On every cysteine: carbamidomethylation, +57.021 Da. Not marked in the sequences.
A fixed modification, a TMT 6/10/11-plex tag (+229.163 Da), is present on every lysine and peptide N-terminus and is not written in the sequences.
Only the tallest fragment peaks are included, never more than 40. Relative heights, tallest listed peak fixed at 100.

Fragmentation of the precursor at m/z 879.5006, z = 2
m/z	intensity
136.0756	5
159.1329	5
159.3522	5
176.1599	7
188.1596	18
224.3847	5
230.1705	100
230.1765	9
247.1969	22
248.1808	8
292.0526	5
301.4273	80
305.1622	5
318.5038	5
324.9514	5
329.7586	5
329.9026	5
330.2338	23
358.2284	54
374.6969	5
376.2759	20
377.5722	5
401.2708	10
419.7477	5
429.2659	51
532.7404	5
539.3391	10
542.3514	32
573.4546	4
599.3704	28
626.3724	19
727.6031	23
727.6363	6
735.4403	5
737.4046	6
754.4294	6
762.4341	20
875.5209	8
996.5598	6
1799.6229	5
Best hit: QALGYLEQSYK 0.99
Modified residues: only the fixed ones; Molecular formula: C75[13C]8H130N16[15N]2O23; Mass error: +5.8 ppm; Protein: Nuclear pore complex protein Nup93 (Nup93, Q8BJ71); Location: 257-267; Taxon: Mus musculus
Labelled peaks:
m/z 230.1705: whole tag
m/z 358.2284: b1
m/z 429.2659: b2
m/z 542.3514: b3
m/z 599.3704: b4
m/z 330.2338: a1
m/z 762.4341: b5
m/z 376.2759: y1
m/z 626.3724: y3
m/z 539.3391: y2
m/z 401.2708: a2
m/z 875.5209: b6
m/z 996.5598: y6
m/z 737.4046: y4-NH3
m/z 754.4294: y4
m/z 136.0756: imm(Y)

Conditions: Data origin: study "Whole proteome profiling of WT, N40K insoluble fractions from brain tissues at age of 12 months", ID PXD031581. The sample comes from Mus musculus. Conditions of this sample: run type: fraction series; material: hippocampus; time: 12 months of age; extract: RIPA-insoluble fraction (8 M urea, 2% SDS); tmt mix: wild type and N40K transgenic; fraction: 15. Proteolysis was carried out with trypsin. The measurements used Q Exactive HF as the mass spectrometer and HCD for fragmentation.